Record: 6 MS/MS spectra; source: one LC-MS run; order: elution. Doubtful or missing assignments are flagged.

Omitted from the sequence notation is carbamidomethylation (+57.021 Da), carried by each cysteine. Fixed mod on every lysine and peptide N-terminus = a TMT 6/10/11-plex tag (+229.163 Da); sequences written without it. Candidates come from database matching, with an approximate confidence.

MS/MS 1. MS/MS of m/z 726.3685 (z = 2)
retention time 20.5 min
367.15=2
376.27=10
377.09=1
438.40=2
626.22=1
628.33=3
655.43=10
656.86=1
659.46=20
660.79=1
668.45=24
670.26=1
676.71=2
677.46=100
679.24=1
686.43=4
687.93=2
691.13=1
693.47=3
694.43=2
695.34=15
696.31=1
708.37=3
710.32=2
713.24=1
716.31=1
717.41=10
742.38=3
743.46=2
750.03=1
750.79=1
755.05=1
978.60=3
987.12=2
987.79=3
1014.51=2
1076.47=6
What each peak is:
376.27 y(1) +K
659.46 y(4) +PAD
438.40 b(2) +HA
1076.47 b(8)
695.34 b(5)-H3PO4
978.60 b(8)-H3PO4
677.46 precursor-H3PO4²⁺
717.41 precursor-H2O²⁺
377.09 y(1) isotope
696.31 b(5)-H3PO4 isotope
Suggested sequence: HASTS(ph)PADK [strong]

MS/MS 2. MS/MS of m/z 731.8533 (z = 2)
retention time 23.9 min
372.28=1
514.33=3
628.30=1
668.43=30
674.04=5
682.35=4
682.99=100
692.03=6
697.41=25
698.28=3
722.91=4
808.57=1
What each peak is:
514.33 y(6)
668.43 y(8) +PG
372.28 b(2) +AA
628.30 b(6)
808.57 y(10)-H3PO4
697.41 b(7)-H3PO4
682.99 precursor-H3PO4²⁺
722.91 precursor-H2O²⁺
698.28 b(7)-H3PO4 isotope
Suggested sequence: AAGGAAS(ph)PGPGGGAR [strong]

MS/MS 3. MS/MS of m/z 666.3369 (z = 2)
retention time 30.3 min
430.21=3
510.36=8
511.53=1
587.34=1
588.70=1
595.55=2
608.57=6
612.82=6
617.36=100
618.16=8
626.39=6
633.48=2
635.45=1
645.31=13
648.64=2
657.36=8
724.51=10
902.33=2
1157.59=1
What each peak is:
510.36 y(4)
430.21 b(2) +SL
1157.59 b(8)
724.51 b(5)-H3PO4
617.36 precursor-H3PO4²⁺
657.36 precursor-H2O²⁺
511.53 y(4) isotope
Suggested sequence: SLPQS(ph)PTHR [strong]

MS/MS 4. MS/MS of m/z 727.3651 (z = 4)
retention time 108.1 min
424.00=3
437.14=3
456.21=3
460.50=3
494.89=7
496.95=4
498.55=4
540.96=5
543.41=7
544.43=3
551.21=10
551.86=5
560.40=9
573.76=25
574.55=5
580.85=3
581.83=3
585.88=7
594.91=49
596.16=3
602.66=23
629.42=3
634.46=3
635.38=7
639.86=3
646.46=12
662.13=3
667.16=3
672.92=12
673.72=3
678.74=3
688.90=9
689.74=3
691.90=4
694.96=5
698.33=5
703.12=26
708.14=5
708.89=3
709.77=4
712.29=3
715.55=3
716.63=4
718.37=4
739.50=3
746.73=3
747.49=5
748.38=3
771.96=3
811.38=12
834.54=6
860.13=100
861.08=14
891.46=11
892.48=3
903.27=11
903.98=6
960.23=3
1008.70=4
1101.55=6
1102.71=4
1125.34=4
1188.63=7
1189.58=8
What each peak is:
560.40 y(3) +PSK
860.13 y(11)²⁺
573.76 y(11)³⁺
602.66 y(12)³⁺ +S
1008.70 y(14)²⁺ +PL
672.92 y(14)³⁺
646.46 b(4)
747.49 b(5) +T
834.54 b(6) +S
891.46 b(7) +G
1101.55 b(9) +PL
1188.63 b(10) +S
594.91 b(10)²⁺
629.42 y(4)-H3PO4
903.27 y(12)²⁺ or b(16)-H2O²⁺
703.12 precursor-H3PO4⁴⁺
892.48 b(7) isotope
1102.71 b(9) isotope
Suggested sequence: TESVTSGPLSPEGS(ph)PSKS(ph)PSK [moderate]; else TESVTSGPLSPEGS(ph)PS(ph)KSPSK [very weak]; else TESVTSGPLSPEGSPS(ph)KS(ph)PSK [very weak]; else TESVTSGPLSPEGS(ph)PSKSPS(ph)K [very weak]
Too few site-determining ions to place the modification firmly.

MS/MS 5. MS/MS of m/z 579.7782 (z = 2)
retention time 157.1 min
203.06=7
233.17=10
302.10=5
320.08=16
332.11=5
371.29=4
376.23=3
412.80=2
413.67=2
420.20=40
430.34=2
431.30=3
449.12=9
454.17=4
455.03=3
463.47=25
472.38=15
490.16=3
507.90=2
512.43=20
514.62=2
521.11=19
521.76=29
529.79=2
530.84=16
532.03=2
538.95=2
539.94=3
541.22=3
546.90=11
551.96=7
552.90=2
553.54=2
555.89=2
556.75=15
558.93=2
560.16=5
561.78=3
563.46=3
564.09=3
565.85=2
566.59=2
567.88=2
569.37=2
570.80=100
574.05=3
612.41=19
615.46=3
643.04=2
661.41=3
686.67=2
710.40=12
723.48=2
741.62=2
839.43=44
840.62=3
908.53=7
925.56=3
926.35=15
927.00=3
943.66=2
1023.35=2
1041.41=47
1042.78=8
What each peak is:
233.17 y(2) +DV
320.08 y(3) +S
449.12 y(4) +E
710.40 b(4)
839.43 b(5) +E
926.35 b(6) +S
1041.41 b(7) +D
302.10 y(3)-H2O
612.41 b(4)-H3PO4
908.53 b(6)-H2O
530.84 precursor-H3PO4²⁺
570.80 precursor-H2O²⁺
840.62 b(5) isotope
Suggested sequence: LSS(ph)IESDV [strong]; else LS(ph)SIESDV [very weak]
Too few site-determining ions to place the modification firmly.

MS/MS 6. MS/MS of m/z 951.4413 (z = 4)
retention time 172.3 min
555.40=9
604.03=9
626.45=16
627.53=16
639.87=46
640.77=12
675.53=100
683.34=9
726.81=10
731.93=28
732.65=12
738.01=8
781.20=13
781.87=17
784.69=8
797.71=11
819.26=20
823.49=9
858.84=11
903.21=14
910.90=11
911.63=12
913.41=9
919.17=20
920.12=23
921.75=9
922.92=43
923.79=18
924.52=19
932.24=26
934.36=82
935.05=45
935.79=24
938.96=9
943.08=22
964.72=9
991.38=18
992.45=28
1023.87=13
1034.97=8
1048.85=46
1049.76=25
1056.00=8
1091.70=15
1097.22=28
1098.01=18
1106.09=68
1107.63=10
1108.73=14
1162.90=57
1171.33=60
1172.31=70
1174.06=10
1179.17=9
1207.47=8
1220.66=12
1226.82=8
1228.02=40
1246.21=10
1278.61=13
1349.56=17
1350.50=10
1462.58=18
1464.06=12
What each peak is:
934.36 y(12)²⁺
1048.85 y(14)²⁺ +ND
1171.33 y(16)²⁺ +MN
1228.02 y(17)²⁺ +I
1207.47 b(9)
1349.56 b(11) +AA
675.53 b(11)²⁺
1462.58 b(12) +I
911.63 b(15)²⁺ +MNN
920.12 b(16)-H3PO4²⁺
639.87 y(7)²⁺ or b(10)²⁺
1278.61 y(7) or b(10)
1350.50 b(11) isotope
Suggested sequence: GAES(ph)AES(ph)ADAAIMNNDPNFTETIDESKK [strong]

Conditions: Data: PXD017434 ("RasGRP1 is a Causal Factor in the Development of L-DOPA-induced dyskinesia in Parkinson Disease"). In terms of species, the sample is from Mus musculus. Cleaved with trypsin. MS instrument: Orbitrap Fusion | fragmentation: CID. MS2 resolution: low (0.5 m/z tolerance).